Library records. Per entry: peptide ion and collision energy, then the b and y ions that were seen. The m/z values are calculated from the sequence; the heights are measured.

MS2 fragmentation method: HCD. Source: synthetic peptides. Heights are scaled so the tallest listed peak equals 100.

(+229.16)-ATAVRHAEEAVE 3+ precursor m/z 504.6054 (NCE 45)
148.060 45 y1
247.129 8 y2
301.207 8 b1
364.734 18 b5++
402.255 6 b2
433.264 20 b6++
468.782 19 b7++
473.292 9 b3
533.304 54 b8++
572.361 9 b4
597.825 100 b9++
633.344 12 b10++
728.462 4 b5
1039.517 2 y9

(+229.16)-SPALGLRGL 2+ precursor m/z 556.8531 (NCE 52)
132.102 19 y1
189.123 10 y2
317.202 97 b1
345.224 18 y3
414.255 7 b2
458.309 10 y4
485.292 100 b3
515.330 14 y5
598.376 27 b4
628.414 8 y6
655.398 40 b5
699.451 7 y7
768.482 3 b6
796.504 11 y8

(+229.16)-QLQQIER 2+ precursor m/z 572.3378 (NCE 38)
175.119 100 y1
304.162 6 y2
358.229 47 b1
471.313 31 b2
545.304 5 y4
599.371 44 b3
673.363 13 y5
727.430 59 b4
786.447 27 y6
840.514 26 b5
969.557 32 b6

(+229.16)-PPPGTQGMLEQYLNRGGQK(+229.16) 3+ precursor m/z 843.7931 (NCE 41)
327.223 17 b1
376.276 96 y1
561.356 22 y3
618.377 72 y4
646.867 25 y9++
679.398 21 b5
807.456 23 b6
864.478 63 b7
888.521 20 y6
925.991 15 y14++
995.518 51 b8
1053.552 100 y17++
1102.078 85 y18++
1164.669 30 y8
1292.727 26 y9
1365.703 22 b11
1421.770 32 y10
1534.854 21 y11

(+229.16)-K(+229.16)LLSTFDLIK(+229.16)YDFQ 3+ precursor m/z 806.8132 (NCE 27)
147.076 40 y1
294.145 17 y2
407.302 15 b3++
501.342 10 b5++
572.235 15 y4
574.876 23 b6++
632.389 100 b7++
688.931 71 b8++
745.473 67 b9++
924.102 50 b10++
929.493 54 y5
1042.577 27 y6
1063.147 29 b12++
1136.682 27 b13++
1155.661 27 y7
1270.688 17 y8

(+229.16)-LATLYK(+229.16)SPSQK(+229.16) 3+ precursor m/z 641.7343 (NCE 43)
343.254 92 b1
344.713 4 y4++
376.276 63 y1
414.291 66 b2
504.334 23 y2
515.339 75 b3
566.858 10 y6++
574.876 24 b6++
591.366 27 y3
628.423 53 b4
648.390 12 y7++
688.419 100 y4
704.932 7 y8++
710.434 3 b9++
755.456 8 y9++
774.464 7 b10++
775.451 67 y5
790.974 13 y10++
791.486 33 b5
1132.709 6 y6
1148.744 2 b6
1295.772 3 y7

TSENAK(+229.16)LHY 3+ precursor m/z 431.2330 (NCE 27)
182.081 25 y1
189.087 17 b2
319.140 28 y2
395.245 6 y4++
430.763 14 y5++
432.224 46 y3
487.279 2 b7++
487.785 37 y6++
552.306 71 y7++
555.809 4 b8++
595.822 100 y8++

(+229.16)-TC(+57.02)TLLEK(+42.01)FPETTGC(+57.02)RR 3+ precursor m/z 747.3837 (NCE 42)
175.119 65 y1
274.640 3 y4++
325.164 5 y5++
331.218 29 b1
375.687 21 y6++
440.209 2 y7++
488.735 29 y8++
491.251 29 y3
548.272 16 y4
562.269 8 y9++
592.296 82 b3
647.322 9 y10++
705.380 100 b4
750.368 5 y6
818.464 58 b5
947.507 60 b6
976.463 7 y8
1117.612 10 b7

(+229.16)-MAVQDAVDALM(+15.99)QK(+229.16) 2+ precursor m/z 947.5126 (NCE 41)
361.211 77 b1
376.276 40 y1
432.248 100 b2
504.334 33 y2
531.316 53 b3
651.370 3 y3
659.375 23 b4
764.454 1 y4
774.402 78 b5
835.491 2 y5
845.439 32 b6
944.507 15 b7
950.518 1 y6
1059.534 39 b8
1130.571 18 b9
1243.655 7 b10

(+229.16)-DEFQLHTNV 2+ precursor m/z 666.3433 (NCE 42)
232.129 2 y2
345.197 13 b1
470.236 3 y4
474.240 41 b2
500.258 4 b6++
550.782 4 b7++
607.804 1 b8++
621.308 46 b3
749.367 100 b4
862.451 34 b5

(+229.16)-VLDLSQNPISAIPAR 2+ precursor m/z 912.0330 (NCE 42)
175.119 64 y1
246.156 4 y2
329.239 99 b1
343.209 64 y3
442.323 27 b2
456.293 11 y4
527.330 9 y5
557.350 100 b3
614.362 9 y6
670.434 20 b4
727.446 2 y7
757.466 14 b5
824.499 16 y8
885.524 11 b6
938.542 6 y9
999.567 22 b7
1066.600 3 y10
1096.620 1 b8
1153.632 6 y11
1266.716 12 y12
1381.743 2 y13
1494.828 2 y14

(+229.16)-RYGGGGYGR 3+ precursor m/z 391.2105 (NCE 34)
175.119 100 y1
193.639 25 b1++
198.106 8 y3++
226.616 7 y4++
232.140 45 y2
255.127 8 y5++
283.638 8 y6++
386.271 10 b1
389.214 46 b6++
395.204 32 y3
452.225 46 y4
470.746 41 b7++
499.256 48 b8++
509.247 75 y5
566.268 30 y6
623.290 31 y7
786.353 17 y8

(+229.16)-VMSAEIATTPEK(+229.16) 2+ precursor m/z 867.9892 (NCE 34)
329.239 52 b1
376.276 41 y1
460.279 31 b2
505.318 3 y2
547.311 22 b3
602.371 100 y3
618.348 20 b4
703.419 28 y4
747.391 67 b5
804.466 25 y5
860.475 36 b6
875.504 32 y6
931.512 28 b7
988.588 13 y7
1032.560 13 b8
1117.630 7 y8
1133.607 6 b9
1188.667 4 y9
1275.699 6 y10
1359.703 2 b11
1406.740 5 y11

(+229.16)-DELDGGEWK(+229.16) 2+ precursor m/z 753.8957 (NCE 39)
345.197 55 b1
376.276 70 y1
474.240 55 b2
562.355 50 y2
587.324 20 b3
691.398 10 y3
702.351 100 b4
748.419 20 y4
759.372 10 b5
805.441 75 y5
816.394 20 b6
920.468 20 y6
945.436 40 b7
1033.552 15 y7
1162.594 15 y8